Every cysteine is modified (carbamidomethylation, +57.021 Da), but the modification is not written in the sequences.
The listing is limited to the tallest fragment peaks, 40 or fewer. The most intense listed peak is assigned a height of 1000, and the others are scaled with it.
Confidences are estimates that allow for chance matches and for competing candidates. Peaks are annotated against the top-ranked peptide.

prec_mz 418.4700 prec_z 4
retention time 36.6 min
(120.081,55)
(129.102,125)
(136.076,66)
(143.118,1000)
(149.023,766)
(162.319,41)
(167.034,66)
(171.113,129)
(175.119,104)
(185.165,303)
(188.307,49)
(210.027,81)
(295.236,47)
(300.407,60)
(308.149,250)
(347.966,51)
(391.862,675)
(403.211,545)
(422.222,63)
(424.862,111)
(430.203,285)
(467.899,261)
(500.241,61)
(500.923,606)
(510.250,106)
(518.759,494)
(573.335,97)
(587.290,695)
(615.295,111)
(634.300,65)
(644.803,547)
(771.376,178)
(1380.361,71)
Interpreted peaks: y1 +R 175.119, y3 +MP 403.211, y5 +PD 615.295, y5^2 308.149, y9^2 518.759, y10^2 +H 587.290, y10^3 391.862, y11^2 +D 644.803, y11^3 430.203, y12^3 +L 467.899, y13^3 +V 500.923, b2 +GL 171.113, y9-17^2 510.250, a2 143.118
Top hit: GLVLDHGARHPDMPR 99%
Formula: C71H115N25O20S
Error: +2.3 ppm
Cleavages seen: 8 of 14
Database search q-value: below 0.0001
Organism: Caenorhabditis elegans
Stretches of unproven order: G1-L2, G7-H10, P11-D12, M13-P14

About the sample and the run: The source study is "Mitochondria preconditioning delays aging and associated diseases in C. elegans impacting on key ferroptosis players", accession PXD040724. Sampled organism(s): Caenorhabditis elegans. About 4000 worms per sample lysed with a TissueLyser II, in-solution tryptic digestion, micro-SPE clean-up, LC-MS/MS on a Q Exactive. Proteins were digested with trypsin. Note that the instrument was Q Exactive.